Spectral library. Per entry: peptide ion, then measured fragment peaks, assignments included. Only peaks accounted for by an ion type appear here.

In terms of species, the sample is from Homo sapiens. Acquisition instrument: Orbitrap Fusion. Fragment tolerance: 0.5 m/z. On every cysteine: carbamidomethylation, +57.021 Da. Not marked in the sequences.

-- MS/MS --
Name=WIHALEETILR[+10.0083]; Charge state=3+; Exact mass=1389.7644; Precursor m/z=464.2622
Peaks
159.06:0.704 Imm-W
185.10:1.000 y1
272.14:0.166 a2
280.15:0.428 y2-H2O
298.19:0.918 y2
300.12:0.131 b2
411.23:0.705 y3
412.18:0.143 y3 isotope
437.19:0.388 b3
438.16:0.117 b3 isotope
491.24:0.285 b8^2 or b4-NH3
508.25:0.307 b4
512.36:0.859 y4
513.28:0.213 y4 isotope
604.27:0.181 b10^2
621.36:0.344 b5
622.26:0.185 b5 isotope
641.39:0.434 y5
642.36:0.171 y5 isotope
750.42:0.111 b6
770.34:0.206 y6
954.48:0.177 y8
ID confidence: 0.99

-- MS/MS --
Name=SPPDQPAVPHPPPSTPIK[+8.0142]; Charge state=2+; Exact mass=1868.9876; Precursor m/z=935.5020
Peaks
155.14:0.155 y1
157.11:0.358 a2
185.11:0.363 b2
365.25:0.196 y3
379.24:0.097 b4-H2O
397.21:0.111 b4
507.25:0.087 b5-H2O
525.24:0.278 b5
526.27:0.112 b5 isotope
650.44:0.089 y6
729.45:0.143 y7-H2O
747.42:0.222 y7
748.47:0.104 y7 isotope
764.43:0.086 a8
774.40:0.085 b8-H2O
792.39:0.203 b8
843.67:0.143 y16^2
844.53:1.000 y8
845.49:0.442 y8 isotope
926.70:0.202 precursor-H2O^2
1026.48:0.155 b10
1027.50:0.093 b10 isotope
1078.59:0.454 y10
1079.60:0.322 y10 isotope
1220.53:0.095 b12
1345.73:0.404 y13
1346.73:0.312 y13 isotope
1685.85:0.130 y16
1686.80:0.129 y16 isotope
ID confidence: 0.99

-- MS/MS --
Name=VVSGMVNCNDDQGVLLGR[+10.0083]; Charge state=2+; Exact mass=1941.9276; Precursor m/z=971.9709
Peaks
171.14:0.291 a2
185.09:0.113 y1
199.13:0.173 b2
242.15:0.511 y2
325.14:0.127 b4-H2O
343.17:0.097 b4
355.21:0.344 y3
446.27:0.091 a5
456.22:0.093 b5-H2O
468.28:0.583 y4
469.18:0.156 y4 isotope
474.24:0.291 b5
475.19:0.079 b5 isotope
567.32:0.100 y5
624.40:0.209 y6
625.39:0.103 y6 isotope
735.43:0.101 y7-NH3 or y13^2
752.49:0.402 y7
753.44:0.145 y7 isotope
867.47:0.280 y8
868.44:0.144 y8 isotope
982.49:0.190 y9
983.48:0.151 y9 isotope
1079.52:0.080 y10-NH3
1096.53:0.371 y10
1097.52:0.272 y10 isotope
1256.52:0.411 y11
1257.53:0.328 y11 isotope
1353.55:0.176 y12-NH3
1354.52:0.158 y12-NH3 isotope
1370.55:1.000 y12
1371.55:0.690 y12 isotope
1452.57:0.102 y13-NH3
1469.65:0.362 y13
1470.63:0.408 y13 isotope
1744.69:0.089 y16
ID confidence: 0.99

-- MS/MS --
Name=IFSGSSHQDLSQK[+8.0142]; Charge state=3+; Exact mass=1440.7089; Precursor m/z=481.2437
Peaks
137.08:1.000 y1-H2O
155.06:0.501 y1
233.18:0.650 a2
261.09:0.089 b2
265.16:0.131 y2-H2O
266.15:0.291 y2-NH3
283.15:0.128 y2
370.23:0.227 y3
432.44:0.238 y7^2
475.91:0.131 y8^2
483.28:0.223 y4
519.45:0.089 y9^2
547.66:0.116 y10^2
581.25:0.096 y5-NH3
591.41:0.278 y11^2
598.34:0.148 y5
664.65:0.077 y12^2
709.34:0.162 y6-NH3
726.37:0.241 y6
727.35:0.138 y6 isotope
863.42:0.146 y7
864.41:0.097 y7 isotope
ID confidence: 0.99